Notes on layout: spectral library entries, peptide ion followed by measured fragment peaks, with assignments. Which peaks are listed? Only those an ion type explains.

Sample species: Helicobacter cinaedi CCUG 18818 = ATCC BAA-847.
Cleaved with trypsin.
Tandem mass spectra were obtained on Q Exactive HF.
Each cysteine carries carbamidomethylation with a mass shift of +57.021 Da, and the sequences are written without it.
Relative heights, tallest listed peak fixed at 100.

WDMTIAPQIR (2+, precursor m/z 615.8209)
"159.092","79" [W immonium]
"175.119","72" [y_1]
"288.203","31" [y_2]
"302.113","52" [b_2]
"496.289","23" [y_4-NH3]
"513.313","64" [y_4]
"584.352","100" [y_5]
"697.438","68" [y_6]
"798.483","70" [y_7]
"929.527","63" [y_8]
"1044.548","42" [y_9]
Est. probability: 99%